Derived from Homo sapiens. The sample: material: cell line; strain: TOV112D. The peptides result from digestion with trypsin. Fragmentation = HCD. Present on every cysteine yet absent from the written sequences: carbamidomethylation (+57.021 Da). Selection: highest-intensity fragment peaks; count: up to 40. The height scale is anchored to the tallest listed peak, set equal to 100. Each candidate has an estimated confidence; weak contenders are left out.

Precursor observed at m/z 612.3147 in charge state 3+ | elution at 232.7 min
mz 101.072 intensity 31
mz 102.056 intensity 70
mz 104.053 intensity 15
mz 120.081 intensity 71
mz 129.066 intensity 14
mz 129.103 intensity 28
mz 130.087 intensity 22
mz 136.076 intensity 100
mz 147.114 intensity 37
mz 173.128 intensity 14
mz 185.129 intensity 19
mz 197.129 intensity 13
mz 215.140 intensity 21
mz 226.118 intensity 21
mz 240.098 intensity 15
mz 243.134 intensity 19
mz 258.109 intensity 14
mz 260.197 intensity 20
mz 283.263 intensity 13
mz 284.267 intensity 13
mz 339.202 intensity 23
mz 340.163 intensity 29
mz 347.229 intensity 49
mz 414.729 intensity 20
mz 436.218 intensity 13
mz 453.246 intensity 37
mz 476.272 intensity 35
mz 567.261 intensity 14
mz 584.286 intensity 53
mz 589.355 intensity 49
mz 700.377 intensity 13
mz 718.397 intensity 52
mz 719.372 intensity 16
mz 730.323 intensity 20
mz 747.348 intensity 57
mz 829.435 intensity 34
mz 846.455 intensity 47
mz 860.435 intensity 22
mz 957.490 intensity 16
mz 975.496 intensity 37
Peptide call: NPQIMYLEQELESLK (confident)
Chemical formula: C81H131N19O27S; Calculated mass: 1833.9183 Da; Mass error: +2.2 ppm; Cleavages seen: 12 of 14; Species: Homo sapiens; Measured neutral mass: 1833.922 Da; Residues whose order the peaks leave open: N1-Q3
Identified fragments:
mz 101.072 intensity 31 imm. Q
mz 102.056 intensity 70 imm. E
mz 104.053 intensity 15 imm. M
mz 120.081 intensity 71 n/a
mz 129.066 intensity 14 n/a
mz 129.103 intensity 28 y1-H2O
mz 130.087 intensity 22 y1-NH3
mz 136.076 intensity 100 imm. Y
mz 147.114 intensity 37 y1
mz 173.128 intensity 14 n/a
mz 185.129 intensity 19 n/a
mz 197.129 intensity 13 n/a
mz 215.140 intensity 21 internal-LE-CO
mz 226.118 intensity 21 internal-PQ
mz 240.098 intensity 15 internal-EQ-H2O
mz 243.134 intensity 19 internal-LE
mz 258.109 intensity 14 internal-EQ
mz 260.197 intensity 20 y2
mz 283.263 intensity 13 n/a
mz 284.267 intensity 13 n/a
mz 339.202 intensity 23 internal-PQI
mz 340.163 intensity 29 b3
mz 347.229 intensity 49 y3
mz 414.729 intensity 20 y7-H2O^2
mz 436.218 intensity 13 b4-NH3
mz 453.246 intensity 37 b4
mz 476.272 intensity 35 y4
mz 567.261 intensity 14 b5-NH3
mz 584.286 intensity 53 b5
mz 589.355 intensity 49 y5
mz 700.377 intensity 13 n/a
mz 718.397 intensity 52 y6
mz 719.372 intensity 16 n/a
mz 730.323 intensity 20 b6-NH3
mz 747.348 intensity 57 b6
mz 829.435 intensity 34 y7-NH3
mz 846.455 intensity 47 y7
mz 860.435 intensity 22 b7
mz 957.490 intensity 16 y8-H2O
mz 975.496 intensity 37 y8